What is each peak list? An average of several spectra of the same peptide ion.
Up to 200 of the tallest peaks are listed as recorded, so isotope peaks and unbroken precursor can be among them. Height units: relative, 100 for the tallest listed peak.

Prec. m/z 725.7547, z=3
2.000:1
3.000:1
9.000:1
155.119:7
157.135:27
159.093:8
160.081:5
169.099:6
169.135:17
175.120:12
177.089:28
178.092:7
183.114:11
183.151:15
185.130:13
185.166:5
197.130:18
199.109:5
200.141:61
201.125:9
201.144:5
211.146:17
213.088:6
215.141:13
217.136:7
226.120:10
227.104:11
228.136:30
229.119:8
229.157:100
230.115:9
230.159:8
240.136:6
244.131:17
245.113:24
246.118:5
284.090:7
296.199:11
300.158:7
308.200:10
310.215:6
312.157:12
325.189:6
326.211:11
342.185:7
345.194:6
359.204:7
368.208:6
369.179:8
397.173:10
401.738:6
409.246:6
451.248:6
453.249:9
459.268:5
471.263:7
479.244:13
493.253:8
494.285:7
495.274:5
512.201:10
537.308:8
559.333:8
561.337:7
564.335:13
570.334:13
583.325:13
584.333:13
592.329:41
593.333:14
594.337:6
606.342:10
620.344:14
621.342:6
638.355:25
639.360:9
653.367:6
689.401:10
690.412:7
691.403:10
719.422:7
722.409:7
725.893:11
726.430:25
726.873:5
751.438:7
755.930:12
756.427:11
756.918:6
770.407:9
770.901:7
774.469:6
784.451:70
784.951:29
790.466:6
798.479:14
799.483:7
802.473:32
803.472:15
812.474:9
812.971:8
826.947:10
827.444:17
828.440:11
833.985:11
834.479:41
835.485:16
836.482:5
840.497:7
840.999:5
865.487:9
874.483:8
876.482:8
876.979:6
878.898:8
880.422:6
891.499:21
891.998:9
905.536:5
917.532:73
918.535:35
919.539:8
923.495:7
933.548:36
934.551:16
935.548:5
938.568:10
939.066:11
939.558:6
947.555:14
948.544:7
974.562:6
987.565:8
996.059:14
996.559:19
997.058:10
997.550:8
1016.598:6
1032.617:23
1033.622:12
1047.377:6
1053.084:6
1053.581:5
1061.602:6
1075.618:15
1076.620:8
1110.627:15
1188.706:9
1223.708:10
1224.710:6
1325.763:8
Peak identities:
175.12,y_1 +R
561.34,y_5
689.40,y_6 +Q
802.47,y_7 +L
401.74,y_7++
974.56,y_9 +TA
1075.62,y_10 +T
1188.71,y_11 +I
1325.76,y_12 +H
840.50,y_16++
938.57,y_18++ +PV
996.06,y_19++ +D
185.13,b_2 +AI
300.16,b_3 +D
987.57,b_10
494.29,b_10++
948.54,b_19-H2O++
157.14,a_2
310.22,internal PVL
312.16,internal DPV
453.25,internal HITT
690.41,y_6 isotope
803.47,y_7 isotope
841.00,y_16++ isotope
939.07,y_18++ isotope
939.56,y_18++ 2nd isotope
996.56,y_19++ isotope
997.06,y_19++ 2nd isotope
997.55,y_19++ 3rd isotope
1076.62,y_10 isotope
Putative peptide: AIDPVLVAAHITTALQSIVSR
Match confidence: very high, 99%
Theoretical neutral mass: 2174.2423 Da | Backbone bonds with an ion: 11 of 20 | Order not fixed by the main ion series: A1-I2, P4-V5, L6-A9, T13-A14, S17-S20

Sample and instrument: The sample comes from Escherichia coli. Fragmentation by HCD.